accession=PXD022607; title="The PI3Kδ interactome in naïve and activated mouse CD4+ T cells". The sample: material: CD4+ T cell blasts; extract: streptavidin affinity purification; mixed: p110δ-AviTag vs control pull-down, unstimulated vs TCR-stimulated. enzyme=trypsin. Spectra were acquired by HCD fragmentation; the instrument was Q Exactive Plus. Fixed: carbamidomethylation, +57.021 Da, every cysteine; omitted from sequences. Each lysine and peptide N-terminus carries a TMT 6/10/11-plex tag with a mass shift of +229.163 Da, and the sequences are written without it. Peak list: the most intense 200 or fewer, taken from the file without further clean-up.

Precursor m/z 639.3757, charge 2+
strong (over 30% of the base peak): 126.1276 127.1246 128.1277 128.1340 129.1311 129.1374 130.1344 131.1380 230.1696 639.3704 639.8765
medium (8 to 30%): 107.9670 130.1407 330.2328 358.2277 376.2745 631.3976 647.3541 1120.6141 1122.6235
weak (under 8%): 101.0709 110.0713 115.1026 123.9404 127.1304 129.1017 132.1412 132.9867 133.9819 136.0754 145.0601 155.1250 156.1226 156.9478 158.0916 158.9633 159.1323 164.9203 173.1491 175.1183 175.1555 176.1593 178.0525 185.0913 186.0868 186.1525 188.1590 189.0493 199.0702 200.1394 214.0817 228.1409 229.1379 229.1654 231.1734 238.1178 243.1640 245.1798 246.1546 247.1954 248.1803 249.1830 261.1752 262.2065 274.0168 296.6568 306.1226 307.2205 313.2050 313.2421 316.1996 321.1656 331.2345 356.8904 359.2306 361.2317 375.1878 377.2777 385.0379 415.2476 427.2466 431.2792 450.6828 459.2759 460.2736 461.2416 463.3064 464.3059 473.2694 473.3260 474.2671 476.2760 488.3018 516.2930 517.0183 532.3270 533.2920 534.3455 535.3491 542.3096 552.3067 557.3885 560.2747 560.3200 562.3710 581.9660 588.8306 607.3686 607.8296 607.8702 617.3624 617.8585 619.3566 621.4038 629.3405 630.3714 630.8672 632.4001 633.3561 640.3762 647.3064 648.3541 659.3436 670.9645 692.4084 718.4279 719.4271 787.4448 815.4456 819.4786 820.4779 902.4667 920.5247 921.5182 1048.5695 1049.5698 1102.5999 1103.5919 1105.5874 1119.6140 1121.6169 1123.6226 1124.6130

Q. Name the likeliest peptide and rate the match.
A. QTTSPASK
Chance of being right: 99%
Other candidates: none

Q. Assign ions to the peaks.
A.
y1+: 376.27
y2+: 463.31
y3+: 534.35
y4+: 631.40
y4++: 316.20
y5+: 718.43
y6+: 819.48
y7+: 920.52
b1+: 358.23
b2+: 459.28
b3+: 560.32
b4+: 647.35
b6+: 815.45
b7+: 902.47
b3-H2O+: 542.31
b4-H2O+: 629.34
a1+: 330.23
a2+: 431.28
a3+: 532.33
a4+: 619.36
a6+: 787.44
p-H2O++: 630.37
p-NH3++: 630.87
immonium Q: 101.07
whole tag: 230.17
tag reporter: 126.13
tag reporter: 127.12
tag reporter: 127.13
tag reporter: 128.13
tag reporter: 128.13
tag reporter: 129.13
tag reporter: 129.14
tag reporter: 130.13
tag reporter: 130.14
tag reporter: 131.14
tag reporter M+1: 132.14
whole tag M+1: 231.17
a1+ M+1: 331.23
b1+ M+1: 359.23
y1+ M+1: 377.28
y2+ M+1: 464.31
y4+ M+1: 632.40
b4+ M+1: 648.35
y5+ M+1: 719.43
y6+ M+1: 820.48